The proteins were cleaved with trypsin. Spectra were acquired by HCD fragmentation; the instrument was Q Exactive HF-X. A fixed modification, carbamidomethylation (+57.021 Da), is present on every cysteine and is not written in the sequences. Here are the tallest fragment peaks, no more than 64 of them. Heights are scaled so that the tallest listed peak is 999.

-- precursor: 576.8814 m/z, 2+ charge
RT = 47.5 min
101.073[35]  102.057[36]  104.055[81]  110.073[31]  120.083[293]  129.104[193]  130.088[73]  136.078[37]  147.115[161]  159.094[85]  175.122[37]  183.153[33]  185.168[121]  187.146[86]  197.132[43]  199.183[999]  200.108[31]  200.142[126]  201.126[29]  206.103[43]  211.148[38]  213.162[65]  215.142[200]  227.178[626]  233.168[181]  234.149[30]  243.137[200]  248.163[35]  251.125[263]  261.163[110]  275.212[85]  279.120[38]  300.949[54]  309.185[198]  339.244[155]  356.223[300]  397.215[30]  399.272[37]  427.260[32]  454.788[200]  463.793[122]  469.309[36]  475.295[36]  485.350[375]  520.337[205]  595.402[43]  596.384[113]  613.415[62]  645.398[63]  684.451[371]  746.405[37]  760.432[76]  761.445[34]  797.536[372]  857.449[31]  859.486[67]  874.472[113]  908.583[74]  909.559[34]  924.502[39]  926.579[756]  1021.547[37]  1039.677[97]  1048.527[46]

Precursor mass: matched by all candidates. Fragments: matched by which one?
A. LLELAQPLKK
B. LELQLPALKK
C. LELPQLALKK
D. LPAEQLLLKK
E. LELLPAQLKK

LLELAQPLKK, option A.

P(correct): 0.99
Annotated peaks: a2 199.183; y8 926.579; b2 227.178; y4 485.350; y7 797.536; y6 684.451; b3 356.223; y9 2+ 520.337; internal-LE-CO 215.142; internal-LE 243.137; y8-H2O 2+ 454.788; y1-H2O 129.104; y1 147.115; internal-PLK 339.244; y8 2+ 463.793; y5-NH3 596.384; y2 275.212; y1-NH3 130.088; y5 613.415; internal-PL 211.148; y7 2+ 399.272; E immonium 102.057; b4 469.309; Q immonium 101.073; y8-NH3 909.559; internal-PL-CO 183.153; internal-LELA 427.260; internal-AQ 200.108